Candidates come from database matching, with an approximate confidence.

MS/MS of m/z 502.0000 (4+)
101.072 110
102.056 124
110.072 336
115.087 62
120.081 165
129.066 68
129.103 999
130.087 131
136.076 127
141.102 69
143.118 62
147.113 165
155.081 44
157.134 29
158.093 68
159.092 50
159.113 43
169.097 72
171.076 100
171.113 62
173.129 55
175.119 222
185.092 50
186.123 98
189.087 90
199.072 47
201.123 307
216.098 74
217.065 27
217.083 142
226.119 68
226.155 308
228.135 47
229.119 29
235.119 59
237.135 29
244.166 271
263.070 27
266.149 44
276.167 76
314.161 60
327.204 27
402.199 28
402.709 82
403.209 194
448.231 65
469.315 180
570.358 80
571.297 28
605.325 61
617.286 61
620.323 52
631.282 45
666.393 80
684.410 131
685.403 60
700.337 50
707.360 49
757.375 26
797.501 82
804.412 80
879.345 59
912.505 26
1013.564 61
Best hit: GKSESQM(+15.99)DITDINTPKPK
How sure: fairly high
PTMs: oxidation on M7
Molecular formula: C83H141N23O32S
Theoretical neutral mass: 2003.9834 Da
Mass error: -6.2 ppm
Share of listed intensity explained: 47%
Neutral mass: 2003.971 Da
Order taken from the database: G1-K2, S3-E4, S5-Q6, M7-D8, P15-K16
Interpreted peaks:
- immonium Q, 101.072
- immonium E, 102.056
- y1-H2O, 129.103
- y1-NH3, 130.087
- y1, 147.113
- b2-NH3, 169.097
- b2, 186.123
- y2-H2O, 226.155
- y2, 244.166
- internal TPK, 327.204
- b4, 402.199
- y4, 469.315
- y5, 570.358
- b6, 617.286
- y6-H2O, 666.393
- y6, 684.410
- y7, 797.501
- b8, 879.345
- y8, 912.505
- y9, 1013.564

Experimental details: Organism(s): Homo sapiens. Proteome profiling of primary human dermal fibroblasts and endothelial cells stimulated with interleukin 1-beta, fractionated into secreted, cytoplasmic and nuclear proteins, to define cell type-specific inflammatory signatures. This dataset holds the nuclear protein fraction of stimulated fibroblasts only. Recorded for this sample: material: fibroblast cells; treatment: interleukin 1-beta; extract: nuclear protein fraction; method: data-dependent LC-MS/MS, Q Exactive, label-free. Cleavage enzyme: trypsin. Spectra were acquired by HCD fragmentation.